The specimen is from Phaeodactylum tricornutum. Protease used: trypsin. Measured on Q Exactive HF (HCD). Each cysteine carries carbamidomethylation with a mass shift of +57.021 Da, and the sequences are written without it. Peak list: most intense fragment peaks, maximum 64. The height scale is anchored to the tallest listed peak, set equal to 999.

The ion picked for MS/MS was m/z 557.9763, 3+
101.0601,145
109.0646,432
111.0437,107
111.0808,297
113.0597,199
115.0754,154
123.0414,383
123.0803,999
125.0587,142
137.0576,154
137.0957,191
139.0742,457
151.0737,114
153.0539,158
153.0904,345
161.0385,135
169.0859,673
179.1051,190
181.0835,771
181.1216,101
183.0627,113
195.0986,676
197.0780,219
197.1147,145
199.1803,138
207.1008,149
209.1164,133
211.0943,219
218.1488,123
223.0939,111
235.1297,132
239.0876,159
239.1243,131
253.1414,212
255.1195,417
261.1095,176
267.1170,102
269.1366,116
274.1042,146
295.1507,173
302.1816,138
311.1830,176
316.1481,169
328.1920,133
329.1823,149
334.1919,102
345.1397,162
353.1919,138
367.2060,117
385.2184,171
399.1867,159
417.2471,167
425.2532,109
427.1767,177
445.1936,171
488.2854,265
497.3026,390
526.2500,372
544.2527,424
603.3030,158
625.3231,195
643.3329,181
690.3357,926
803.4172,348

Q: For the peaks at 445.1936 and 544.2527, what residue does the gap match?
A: A gap of 99.0591 fits valine (V), residue mass 99.0684.

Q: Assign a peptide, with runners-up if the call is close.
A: ESDLVVLLISDAAQAK
Posterior probability: 99%
Close rivals: none found

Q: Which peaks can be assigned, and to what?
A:
218.1488 → y(2)
417.2471 → y(4)
488.2854 → y(5)
603.3030 → y(6)
690.3357 → y(7)
803.4172 → y(8)
445.1936 → b(4)
544.2527 → b(5)
643.3329 → b(6)
329.1823 → y(3)-NH3
427.1767 → b(4)-H2O
526.2500 → b(5)-H2O
625.3231 → b(6)-H2O
274.1042 → int. SDA
316.1481 → int. SDL
345.1397 → int. SDAA

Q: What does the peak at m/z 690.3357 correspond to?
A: The peak at m/z 690.3357 belongs to y(7), i.e. the last 7 residues (SDAAQAK), charge 1+.

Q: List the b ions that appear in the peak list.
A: b4, b5 and b6.

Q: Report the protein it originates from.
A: Ketol-acid reductoisomerase, chloroplastic (PHATRDRAFT_30967, B7GDA6), residues 145 to 160 (not unique: other genes encoding it, 1).

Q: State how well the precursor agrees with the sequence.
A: Error -1.2 ppm vs. calculated m/z 557.9770.